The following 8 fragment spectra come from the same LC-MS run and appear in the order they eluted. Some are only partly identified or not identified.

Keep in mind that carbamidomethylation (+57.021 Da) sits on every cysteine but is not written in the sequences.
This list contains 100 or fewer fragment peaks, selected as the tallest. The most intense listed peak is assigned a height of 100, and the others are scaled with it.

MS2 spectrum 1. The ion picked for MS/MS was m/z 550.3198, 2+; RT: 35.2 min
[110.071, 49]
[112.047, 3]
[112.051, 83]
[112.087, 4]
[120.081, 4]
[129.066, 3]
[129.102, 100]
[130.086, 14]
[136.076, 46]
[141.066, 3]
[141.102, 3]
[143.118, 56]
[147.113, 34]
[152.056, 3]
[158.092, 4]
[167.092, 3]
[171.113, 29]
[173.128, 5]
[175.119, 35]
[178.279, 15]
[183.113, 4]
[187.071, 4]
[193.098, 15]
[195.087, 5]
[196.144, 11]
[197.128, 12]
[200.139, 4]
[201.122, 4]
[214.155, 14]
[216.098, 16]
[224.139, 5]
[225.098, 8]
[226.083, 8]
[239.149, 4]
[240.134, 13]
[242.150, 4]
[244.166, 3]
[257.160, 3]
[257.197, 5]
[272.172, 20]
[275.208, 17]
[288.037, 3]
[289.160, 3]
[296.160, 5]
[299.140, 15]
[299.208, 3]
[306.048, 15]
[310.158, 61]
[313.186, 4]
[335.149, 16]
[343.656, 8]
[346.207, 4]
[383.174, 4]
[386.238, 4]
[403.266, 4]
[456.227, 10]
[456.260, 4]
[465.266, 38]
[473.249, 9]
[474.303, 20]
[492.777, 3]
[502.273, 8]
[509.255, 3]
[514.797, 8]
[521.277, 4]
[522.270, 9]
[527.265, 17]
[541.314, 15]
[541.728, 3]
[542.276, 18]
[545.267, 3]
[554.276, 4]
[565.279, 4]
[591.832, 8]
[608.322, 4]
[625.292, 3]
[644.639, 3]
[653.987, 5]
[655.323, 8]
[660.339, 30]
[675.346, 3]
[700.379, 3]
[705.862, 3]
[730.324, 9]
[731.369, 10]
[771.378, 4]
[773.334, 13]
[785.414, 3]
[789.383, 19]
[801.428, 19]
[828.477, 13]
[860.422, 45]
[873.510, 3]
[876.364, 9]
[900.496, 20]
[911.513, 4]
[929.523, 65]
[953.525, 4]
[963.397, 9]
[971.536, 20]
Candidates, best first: unidentified

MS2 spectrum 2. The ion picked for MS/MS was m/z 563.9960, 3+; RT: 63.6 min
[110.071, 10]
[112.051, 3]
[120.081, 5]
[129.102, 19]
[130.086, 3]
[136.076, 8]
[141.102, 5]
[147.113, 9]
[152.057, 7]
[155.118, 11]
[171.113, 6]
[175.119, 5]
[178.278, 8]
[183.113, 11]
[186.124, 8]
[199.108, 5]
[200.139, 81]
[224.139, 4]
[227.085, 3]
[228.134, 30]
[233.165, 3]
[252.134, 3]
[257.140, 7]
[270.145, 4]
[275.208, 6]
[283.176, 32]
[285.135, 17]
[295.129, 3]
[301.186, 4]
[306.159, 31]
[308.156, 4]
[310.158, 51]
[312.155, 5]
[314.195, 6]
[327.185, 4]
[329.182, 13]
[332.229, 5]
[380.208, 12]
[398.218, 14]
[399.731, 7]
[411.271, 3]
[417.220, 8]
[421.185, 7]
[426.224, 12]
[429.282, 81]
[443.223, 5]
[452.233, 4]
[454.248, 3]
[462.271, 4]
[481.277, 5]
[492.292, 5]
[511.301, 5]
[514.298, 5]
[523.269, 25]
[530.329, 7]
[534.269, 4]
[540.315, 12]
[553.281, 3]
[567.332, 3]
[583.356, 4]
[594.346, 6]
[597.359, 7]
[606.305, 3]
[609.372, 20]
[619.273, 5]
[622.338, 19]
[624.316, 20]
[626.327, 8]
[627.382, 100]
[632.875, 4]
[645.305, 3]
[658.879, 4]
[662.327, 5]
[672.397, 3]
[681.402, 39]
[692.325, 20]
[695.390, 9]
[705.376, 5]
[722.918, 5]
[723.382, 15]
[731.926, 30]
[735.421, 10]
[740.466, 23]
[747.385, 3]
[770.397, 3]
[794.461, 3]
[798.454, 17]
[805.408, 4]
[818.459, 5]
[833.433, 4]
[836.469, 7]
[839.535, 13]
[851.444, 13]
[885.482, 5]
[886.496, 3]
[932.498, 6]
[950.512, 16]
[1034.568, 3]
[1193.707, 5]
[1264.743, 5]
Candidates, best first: {"NITPAK(+226.08)VIPTPGKK": "90%"}
Assigned peaks: 129.10 y1-H2O, 130.09 y1-NH3, 147.11 y1, 171.11 internal TP-CO, 186.12 internal GK, 199.11 internal TP, 200.14 a2, 228.13 b2, 252.13 internal TPA-H2O, 270.15 internal TPA, 275.21 y2, 283.18 internal PGK, 301.19 a3, 312.16 b3-NH3, 314.20 y6^2, 329.18 b3, 332.23 y3, 411.27 y4-H2O, 417.22 b6-H2O^2, 426.22 b6^2, 429.28 y4, 454.25 internal K(+226.08)V, 481.28 internal PTPGK, 523.27 internal PAK(+226.08), 530.33 y5, 567.33 internal K(+226.08)VI, 597.36 y9^2, 609.37 y6-H2O, 622.34 internal PAK(+226.08)V, 624.32 internal TPAK(+226.08), 627.38 y6, 632.88 y10^2, 672.40 y11-H2O^2, 681.40 y11^2, 722.92 y12-H2O^2, 731.93 y12^2, 735.42 internal PAK(+226.08)VI, 740.47 y7, 833.43 b6-H2O, 839.54 y8, 851.44 b6, 932.50 b7-H2O, 950.51 b7, 1193.71 y9, 1264.74 y10

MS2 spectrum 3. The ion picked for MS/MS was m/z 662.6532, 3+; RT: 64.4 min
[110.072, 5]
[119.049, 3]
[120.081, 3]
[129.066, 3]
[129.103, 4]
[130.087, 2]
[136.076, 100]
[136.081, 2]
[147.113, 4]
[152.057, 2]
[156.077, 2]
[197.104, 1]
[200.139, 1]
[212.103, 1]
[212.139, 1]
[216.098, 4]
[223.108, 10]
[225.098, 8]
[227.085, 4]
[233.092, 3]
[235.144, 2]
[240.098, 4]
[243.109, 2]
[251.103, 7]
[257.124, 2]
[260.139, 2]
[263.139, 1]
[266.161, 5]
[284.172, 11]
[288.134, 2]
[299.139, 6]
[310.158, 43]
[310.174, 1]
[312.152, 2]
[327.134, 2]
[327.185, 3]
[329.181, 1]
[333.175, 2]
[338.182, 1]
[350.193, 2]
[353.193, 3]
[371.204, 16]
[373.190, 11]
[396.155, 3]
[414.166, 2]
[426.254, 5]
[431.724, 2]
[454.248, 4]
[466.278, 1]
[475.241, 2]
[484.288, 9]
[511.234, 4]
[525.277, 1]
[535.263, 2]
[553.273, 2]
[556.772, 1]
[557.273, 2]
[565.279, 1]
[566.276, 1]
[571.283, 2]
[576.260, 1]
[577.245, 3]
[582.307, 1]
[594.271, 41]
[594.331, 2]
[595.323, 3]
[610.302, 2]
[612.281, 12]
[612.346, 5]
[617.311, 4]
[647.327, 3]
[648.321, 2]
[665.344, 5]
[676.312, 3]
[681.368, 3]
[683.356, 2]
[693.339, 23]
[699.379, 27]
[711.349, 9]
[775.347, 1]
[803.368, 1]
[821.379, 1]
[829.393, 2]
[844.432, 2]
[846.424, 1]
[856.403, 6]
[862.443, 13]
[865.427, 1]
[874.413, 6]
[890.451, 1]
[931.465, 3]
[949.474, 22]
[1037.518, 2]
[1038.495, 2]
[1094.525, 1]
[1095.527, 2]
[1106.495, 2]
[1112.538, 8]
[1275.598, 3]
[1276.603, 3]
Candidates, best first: {"EQK(+226.08)VYYSYSQISHK": "90%"}
Assigned peaks: 110.07 Imm-H, 129.10 y1-H2O, 130.09 y1-NH3, 136.08 Imm-Y, 147.11 y1, 197.10 internal SH-CO, 216.10 internal SQ, 223.11 internal YS-CO, 225.10 internal SH, 233.09 internal YS-H2O, 235.14 internal VY-CO, 240.10 b2-H2O, 251.10 internal YS, 263.14 internal VY, 266.16 y2-H2O, 284.17 y2, 299.14 internal YY-CO, 327.13 internal YY, 329.18 internal SQI, 338.18 internal ISH, 350.19 y6^2, 353.19 y3-H2O, 371.20 y3, 396.16 internal YYS-H2O, 414.17 internal YYS, 426.25 internal K(+226.08)V-CO, 431.72 y7^2, 454.25 internal K(+226.08)V, 466.28 y4-H2O, 475.24 y8^2, 484.29 y4, 556.77 y9^2, 582.31 internal QK(+226.08)V, 594.27 b3-H2O, 594.33 y5-H2O, 595.32 y5-NH3, 612.28 b3, 612.35 y5, 617.31 internal K(+226.08)VY, 681.37 y6-H2O, 683.36 a4, 693.34 b4-H2O, 699.38 y6, 711.35 b4, 844.43 y7-H2O, 856.40 b5-H2O, 862.44 y7, 874.41 b5, 931.47 y8-H2O, 949.47 y8, 1094.53 y9-H2O, 1095.53 y9-H2O+i, 1106.50 b7-H2O, 1112.54 y9, 1275.60 y10, 1276.60 y10+i

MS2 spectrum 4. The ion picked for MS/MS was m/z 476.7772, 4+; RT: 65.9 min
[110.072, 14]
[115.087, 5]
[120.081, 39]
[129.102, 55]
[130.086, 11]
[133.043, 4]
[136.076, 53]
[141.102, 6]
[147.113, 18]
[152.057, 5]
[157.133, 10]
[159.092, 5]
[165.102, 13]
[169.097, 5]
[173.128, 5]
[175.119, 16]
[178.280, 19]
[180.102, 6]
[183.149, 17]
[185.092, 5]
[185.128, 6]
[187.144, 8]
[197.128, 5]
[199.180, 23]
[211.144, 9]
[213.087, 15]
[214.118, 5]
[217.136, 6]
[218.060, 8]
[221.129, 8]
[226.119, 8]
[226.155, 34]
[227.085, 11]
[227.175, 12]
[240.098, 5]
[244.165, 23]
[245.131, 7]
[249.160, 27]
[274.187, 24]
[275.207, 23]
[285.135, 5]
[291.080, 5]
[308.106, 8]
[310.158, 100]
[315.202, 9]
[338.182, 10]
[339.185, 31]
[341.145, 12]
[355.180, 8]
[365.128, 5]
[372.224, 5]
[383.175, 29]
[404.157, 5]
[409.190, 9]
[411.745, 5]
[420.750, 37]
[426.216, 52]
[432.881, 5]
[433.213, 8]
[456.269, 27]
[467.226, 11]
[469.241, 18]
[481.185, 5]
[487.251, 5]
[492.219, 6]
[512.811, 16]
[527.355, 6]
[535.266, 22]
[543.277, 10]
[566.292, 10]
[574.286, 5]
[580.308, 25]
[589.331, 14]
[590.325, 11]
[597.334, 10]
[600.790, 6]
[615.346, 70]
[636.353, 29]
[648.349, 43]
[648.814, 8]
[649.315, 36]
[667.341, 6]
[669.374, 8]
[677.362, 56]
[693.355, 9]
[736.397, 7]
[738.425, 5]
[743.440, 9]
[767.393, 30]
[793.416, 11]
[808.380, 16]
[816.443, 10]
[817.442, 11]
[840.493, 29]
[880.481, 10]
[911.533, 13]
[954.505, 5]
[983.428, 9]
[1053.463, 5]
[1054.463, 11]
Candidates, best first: {"AK(+226.08)PLMLIAPKPQDKK": "85%"}
Assigned peaks: 129.10 y1-H2O, 130.09 y1-NH3, 147.11 y1, 275.21 y2, 341.15 internal PQD, 372.22 y6^2, 409.19 b2-NH3, 411.75 y7-H2O^2, 420.75 y7^2, 426.22 b2, 456.27 y8^2, 469.24 internal KPQD, 512.81 y9^2, 566.29 internal PKPQD, 597.33 y5-H2O, 615.35 y5, 636.35 b4, 743.44 y6, 767.39 b5, 840.49 y7, 880.48 b6, 911.53 y8

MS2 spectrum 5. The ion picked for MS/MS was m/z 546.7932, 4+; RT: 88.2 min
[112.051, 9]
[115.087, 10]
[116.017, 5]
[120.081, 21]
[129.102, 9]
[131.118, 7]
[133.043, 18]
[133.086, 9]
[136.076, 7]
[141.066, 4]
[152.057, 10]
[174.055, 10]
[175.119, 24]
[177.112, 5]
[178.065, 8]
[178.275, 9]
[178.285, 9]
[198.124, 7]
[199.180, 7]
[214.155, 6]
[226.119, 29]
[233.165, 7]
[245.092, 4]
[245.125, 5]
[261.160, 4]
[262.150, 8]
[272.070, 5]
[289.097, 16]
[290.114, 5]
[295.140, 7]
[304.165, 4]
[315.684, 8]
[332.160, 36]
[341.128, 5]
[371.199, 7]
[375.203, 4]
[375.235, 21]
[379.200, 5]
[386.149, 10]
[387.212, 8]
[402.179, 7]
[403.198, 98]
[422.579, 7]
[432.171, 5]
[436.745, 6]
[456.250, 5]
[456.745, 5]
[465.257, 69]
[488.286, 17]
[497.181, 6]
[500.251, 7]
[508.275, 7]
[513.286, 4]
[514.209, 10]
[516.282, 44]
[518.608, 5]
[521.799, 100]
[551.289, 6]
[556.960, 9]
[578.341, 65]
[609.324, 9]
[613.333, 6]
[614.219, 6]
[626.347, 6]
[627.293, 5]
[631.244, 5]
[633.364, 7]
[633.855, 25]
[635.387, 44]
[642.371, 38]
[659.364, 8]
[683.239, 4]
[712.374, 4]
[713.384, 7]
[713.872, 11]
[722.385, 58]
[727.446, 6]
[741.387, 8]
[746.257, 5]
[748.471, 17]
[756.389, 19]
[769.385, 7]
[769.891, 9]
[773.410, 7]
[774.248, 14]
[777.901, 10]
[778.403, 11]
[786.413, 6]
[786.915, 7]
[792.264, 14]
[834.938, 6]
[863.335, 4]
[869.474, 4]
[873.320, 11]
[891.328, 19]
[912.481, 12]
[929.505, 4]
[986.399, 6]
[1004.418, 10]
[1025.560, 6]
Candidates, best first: {"LW(+31.99)ALPQCQLLGVFTGHRR": "90%"}
Assigned peaks: 120.08 Imm-F, 133.04 Imm-C(cam), 175.12 y1, 198.12 internal PQ-CO, 226.12 internal PQ, 289.10 internal QC, 290.11 internal W(+31.99)A, 304.17 a2, 332.16 b2, 375.20 a3, 386.15 internal PQC, 387.21 y6^2, 402.18 internal CQL, 403.20 b3, 436.75 y7^2, 456.25 y8-H2O^2, 456.75 y8-NH3^2, 465.26 y8^2, 488.29 a4, 500.25 internal W(+31.99)ALP, 508.28 y4-NH3, 513.29 y9-NH3^2, 514.21 internal PQCQ, 516.28 b4, 521.80 y9^2, 556.96 y14^3, 578.34 y10^2, 609.32 y5-NH3, 613.33 b5, 626.35 y5, 627.29 internal PQCQL, 633.36 y11-H2O^2, 633.86 y11-NH3^2, 642.37 y11^2, 713.38 y12-H2O^2, 713.87 y12-NH3^2, 722.39 y12^2, 741.39 b6, 756.39 y6-NH3, 773.41 y6, 777.90 y13-NH3^2, 778.40 y13-NH3^2+i, 786.41 y13^2, 786.92 y13^2+i, 834.94 y14^2, 912.48 y8-NH3, 929.51 y8, 1025.56 y9-NH3

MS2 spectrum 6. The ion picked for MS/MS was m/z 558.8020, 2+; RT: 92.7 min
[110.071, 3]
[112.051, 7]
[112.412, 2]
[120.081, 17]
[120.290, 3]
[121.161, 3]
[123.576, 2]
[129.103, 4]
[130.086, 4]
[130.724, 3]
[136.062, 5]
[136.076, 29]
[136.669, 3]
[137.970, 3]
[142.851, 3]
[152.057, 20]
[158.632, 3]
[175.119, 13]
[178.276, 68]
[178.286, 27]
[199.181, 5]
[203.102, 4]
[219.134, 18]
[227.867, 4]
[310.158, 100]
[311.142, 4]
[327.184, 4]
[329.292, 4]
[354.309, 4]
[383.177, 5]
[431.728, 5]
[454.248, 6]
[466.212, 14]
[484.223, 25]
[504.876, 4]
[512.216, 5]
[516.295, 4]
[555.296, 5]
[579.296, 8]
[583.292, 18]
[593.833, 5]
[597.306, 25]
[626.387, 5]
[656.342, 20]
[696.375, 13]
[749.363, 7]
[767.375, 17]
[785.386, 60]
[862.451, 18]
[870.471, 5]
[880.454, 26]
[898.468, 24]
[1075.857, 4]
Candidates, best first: {"TTVK(+226.08)ELIS": "90%"}
Assigned peaks: 203.10 b2, 219.13 y2, 555.30 internal TVK(+226.08), 579.30 internal K(+226.08)EL-H2O, 583.29 internal VK(+226.08)E, 597.31 internal K(+226.08)EL, 656.34 b4, 696.38 internal VK(+226.08)EL, 767.38 b5-H2O, 785.39 b5, 870.47 a6, 880.45 b6-H2O, 898.47 b6

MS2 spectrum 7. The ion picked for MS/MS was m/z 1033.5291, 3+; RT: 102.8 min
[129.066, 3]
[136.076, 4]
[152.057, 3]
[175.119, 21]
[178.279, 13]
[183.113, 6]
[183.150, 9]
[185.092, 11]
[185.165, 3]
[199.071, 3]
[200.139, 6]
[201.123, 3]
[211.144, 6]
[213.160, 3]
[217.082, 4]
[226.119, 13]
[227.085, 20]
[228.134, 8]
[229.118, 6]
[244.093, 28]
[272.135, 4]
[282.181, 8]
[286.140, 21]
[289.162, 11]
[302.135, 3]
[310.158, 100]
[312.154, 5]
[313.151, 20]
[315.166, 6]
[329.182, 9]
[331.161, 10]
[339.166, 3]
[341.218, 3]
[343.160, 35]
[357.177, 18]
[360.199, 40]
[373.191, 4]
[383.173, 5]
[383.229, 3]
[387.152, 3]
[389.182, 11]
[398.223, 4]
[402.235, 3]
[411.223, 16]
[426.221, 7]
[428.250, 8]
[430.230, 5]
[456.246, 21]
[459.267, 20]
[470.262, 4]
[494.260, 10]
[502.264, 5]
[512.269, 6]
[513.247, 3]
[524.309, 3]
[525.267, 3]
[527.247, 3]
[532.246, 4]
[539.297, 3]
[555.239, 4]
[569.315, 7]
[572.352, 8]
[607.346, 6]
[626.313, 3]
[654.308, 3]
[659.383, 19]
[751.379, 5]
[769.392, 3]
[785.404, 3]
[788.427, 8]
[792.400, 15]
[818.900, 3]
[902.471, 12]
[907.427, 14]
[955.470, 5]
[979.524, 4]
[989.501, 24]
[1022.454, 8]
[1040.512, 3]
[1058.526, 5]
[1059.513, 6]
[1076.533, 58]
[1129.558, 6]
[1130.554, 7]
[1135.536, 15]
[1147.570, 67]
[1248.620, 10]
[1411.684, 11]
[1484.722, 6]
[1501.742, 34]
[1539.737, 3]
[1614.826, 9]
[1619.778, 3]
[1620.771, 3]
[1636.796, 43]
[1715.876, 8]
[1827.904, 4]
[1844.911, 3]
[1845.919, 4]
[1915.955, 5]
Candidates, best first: {"IDGAVISESTPIAETIK(+226.08)ASSNESLVANR": "90%"}
Assigned peaks: 129.07 internal GA, 175.12 y1, 183.15 internal PI-CO, 185.17 internal VI-CO, 199.07 internal SE-H2O, 201.12 a2, 211.14 internal PI, 213.16 internal VI, 217.08 internal SE, 228.13 internal GAV, 229.12 b2, 244.09 internal NE, 272.14 y2-NH3, 282.18 internal PIA, 286.14 b3, 289.16 y2, 302.14 internal AET, 329.18 a4, 339.17 b4-H2O, 341.22 internal GAVI, 343.16 internal DGAV, 357.18 b4, 360.20 y3, 383.23 internal TPIA, 411.22 internal PIAE, 428.25 a5, 456.25 b5, 459.27 y4, 512.27 internal PIAET, 513.25 internal K(+226.08)AS, 539.30 internal IK(+226.08)A, 569.32 internal TIK(+226.08), 572.35 y5, 659.38 y6, 751.38 y12^2, 785.40 b8, 788.43 y7, 902.47 y8, 955.47 b10-H2O, 989.50 y9, 1058.53 y10-H2O, 1059.51 y10-NH3, 1076.53 y10, 1129.56 y11-H2O, 1130.55 y11-H2O+i, 1147.57 y11, 1501.74 y12, 1614.83 y13, 1715.88 y14, 1827.90 y15-NH3, 1844.91 y15, 1845.92 y15+i, 1915.96 y16

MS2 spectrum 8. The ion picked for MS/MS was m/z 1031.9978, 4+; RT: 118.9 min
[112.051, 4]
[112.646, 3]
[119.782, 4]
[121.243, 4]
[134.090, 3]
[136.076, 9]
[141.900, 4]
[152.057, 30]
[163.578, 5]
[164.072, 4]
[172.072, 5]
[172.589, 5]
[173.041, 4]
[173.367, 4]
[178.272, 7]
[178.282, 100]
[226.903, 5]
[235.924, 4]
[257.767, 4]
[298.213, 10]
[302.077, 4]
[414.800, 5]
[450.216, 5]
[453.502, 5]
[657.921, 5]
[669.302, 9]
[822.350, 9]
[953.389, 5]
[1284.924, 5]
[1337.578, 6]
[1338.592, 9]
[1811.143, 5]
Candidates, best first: {"ALLYLPIAPEVEDPEENPYGPPPDAVPSSLMDEGASSEK with an M+1 precursor": "60%"}
Assigned peaks: 136.08 Imm-Y, 298.21 b3, 450.22 y4, 669.30 y13^2, 822.35 y8, 953.39 y9, 1337.58 y13, 1338.59 y13+i

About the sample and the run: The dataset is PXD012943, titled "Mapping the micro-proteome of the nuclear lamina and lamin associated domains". Material from Mus musculus was analysed. Nuclei isolated, lysed in urea, trypsin digested, biotinylated peptides enriched with anti-biotin antibody (BioSITe), C18 desalted; nanoLC-MS/MS on Orbitrap Fusion Lumos, 95 min gradient, HCD. The proteins had been digested by trypsin. Fragmentation = HCD.